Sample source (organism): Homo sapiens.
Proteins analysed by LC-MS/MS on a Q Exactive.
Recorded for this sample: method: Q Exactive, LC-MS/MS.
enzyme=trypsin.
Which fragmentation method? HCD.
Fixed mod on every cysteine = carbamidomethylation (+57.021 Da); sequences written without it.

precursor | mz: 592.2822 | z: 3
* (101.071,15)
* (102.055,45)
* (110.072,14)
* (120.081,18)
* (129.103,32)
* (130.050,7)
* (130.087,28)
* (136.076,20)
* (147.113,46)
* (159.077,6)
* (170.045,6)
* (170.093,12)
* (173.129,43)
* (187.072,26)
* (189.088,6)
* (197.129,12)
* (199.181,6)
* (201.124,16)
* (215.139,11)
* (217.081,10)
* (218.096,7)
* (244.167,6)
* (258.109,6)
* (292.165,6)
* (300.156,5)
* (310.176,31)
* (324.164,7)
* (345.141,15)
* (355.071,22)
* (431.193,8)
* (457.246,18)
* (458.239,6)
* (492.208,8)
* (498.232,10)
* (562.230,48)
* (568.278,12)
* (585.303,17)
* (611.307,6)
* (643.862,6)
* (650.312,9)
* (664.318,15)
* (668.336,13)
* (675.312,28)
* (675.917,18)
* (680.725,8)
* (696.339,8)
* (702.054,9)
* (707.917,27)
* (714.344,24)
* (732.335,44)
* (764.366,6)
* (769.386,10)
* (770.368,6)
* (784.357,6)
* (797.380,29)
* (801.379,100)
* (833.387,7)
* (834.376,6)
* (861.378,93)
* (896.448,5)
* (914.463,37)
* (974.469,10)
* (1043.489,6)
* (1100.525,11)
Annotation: 147.113: y1, 310.176: y2, 457.246: y3, 585.303: y4, 714.344: y5, 801.379: y6, 914.463: y7, 1100.525: y9, 562.230: b4, 675.312: b5, 732.335: b6, 861.378: b7, 431.193: b7++, 974.469: b8, 129.103: y1-H2O, 130.087: y1-NH3, 292.165: y2-H2O, 568.278: y4-NH3, 696.339: y5-H2O, 784.357: y6-NH3, 896.448: y7-H2O, 498.232: b4-CH4SO, 668.336: b6-CH4SO, 797.380: b7-CH4SO, 833.387: a7, 159.077: int. GE-CO, 173.129: int. LS-CO, 187.072: int. GE, 189.088: int. SE-CO, 201.124: int. LS, 217.081: int. SE, 258.109: int. EQ, 300.156: int. ELG, 345.141: int. SEQ, 492.208: int. SEQF, 101.071: immonium Q, 102.055: immonium E, 120.081: immonium F, 136.076: immonium Y
Top hit: M(ox)REELGELSEQFYK, high, 99%
PTMs: oxidation on M1 | Mass error: +0.2 ppm | Species: Homo sapiens | Precursor neutral mass: 1773.825 Da | Residues whose order the peaks leave open: M1-E4